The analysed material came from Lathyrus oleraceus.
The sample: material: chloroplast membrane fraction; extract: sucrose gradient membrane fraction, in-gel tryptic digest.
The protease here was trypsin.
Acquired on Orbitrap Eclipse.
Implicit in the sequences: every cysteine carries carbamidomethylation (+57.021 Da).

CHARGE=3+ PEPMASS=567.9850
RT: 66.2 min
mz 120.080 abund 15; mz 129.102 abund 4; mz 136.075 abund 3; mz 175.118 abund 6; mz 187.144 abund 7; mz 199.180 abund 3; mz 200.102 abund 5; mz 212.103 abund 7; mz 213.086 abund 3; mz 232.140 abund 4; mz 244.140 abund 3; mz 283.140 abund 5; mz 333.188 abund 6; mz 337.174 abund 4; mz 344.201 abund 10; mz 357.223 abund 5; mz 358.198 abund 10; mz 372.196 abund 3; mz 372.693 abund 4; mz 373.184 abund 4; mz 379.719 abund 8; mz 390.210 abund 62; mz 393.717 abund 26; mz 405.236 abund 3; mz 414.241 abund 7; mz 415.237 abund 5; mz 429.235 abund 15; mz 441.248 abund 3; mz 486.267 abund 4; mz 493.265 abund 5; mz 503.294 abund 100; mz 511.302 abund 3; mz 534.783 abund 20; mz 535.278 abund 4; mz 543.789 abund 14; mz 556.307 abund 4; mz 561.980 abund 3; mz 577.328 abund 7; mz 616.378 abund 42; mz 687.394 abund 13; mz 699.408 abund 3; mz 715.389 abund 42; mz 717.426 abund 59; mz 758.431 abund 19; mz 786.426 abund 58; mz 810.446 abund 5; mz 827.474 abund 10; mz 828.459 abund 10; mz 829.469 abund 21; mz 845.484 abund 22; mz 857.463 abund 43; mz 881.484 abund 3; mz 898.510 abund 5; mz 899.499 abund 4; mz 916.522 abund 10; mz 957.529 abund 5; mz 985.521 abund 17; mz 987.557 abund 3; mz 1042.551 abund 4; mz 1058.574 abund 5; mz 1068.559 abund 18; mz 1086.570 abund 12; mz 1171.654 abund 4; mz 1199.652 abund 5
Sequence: SRLPGGFAAQTIIGTGR
Probability correct: 99%
Next best: n/a
PTMs: none
Chemical formula: C74H124N24O22
Calculated mass: 1700.9322 Da
Mass error: +0.6 ppm
Matched intensity: 90%
Bonds covered: 13 of 16
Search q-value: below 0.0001
Taxon: Pisum sativum
Precursor neutral mass: 1700.933 Da
Order not shown by the fragments: S1-R2, P4-G5, G6-F7
Fragment ions: 503.294 is y5, 390.210 is y4, 717.426 is y7, 786.426 is b8, 857.463 is b9, 715.389 is b7, 616.378 is y6, 393.717 is b8++, 845.484 is y8, 829.469 is a9, 534.783 is b11-H2O++, 758.431 is a8, 1068.559 is b11-H2O, 985.521 is b10, 429.235 is b9++, 120.080 is F immonium, 543.789 is b11++, 687.394 is a7, 1086.570 is b11, 828.459 is y8-NH3, 916.522 is y9, 827.474 is y8-H2O, 358.198 is b7++, 212.103 is int. PGG, 414.241 is y8-H2O++, 175.118 is y1, 333.188 is y3, 957.529 is a10, 1058.574 is a11, 898.510 is y9-H2O, 493.265 is b10++, 357.223 is b3, 1199.652 is b12, 200.102 is int. AQ, 373.184 is y4-NH3, 232.140 is y2, 1171.654 is a12, 899.499 is y9-NH3, 535.278 is b11-NH3++, 486.267 is y5-NH3, 244.140 is b2, 561.980 is p-H2O+++, 987.557 is y10, 372.196 is y4-H2O, 511.302 is b5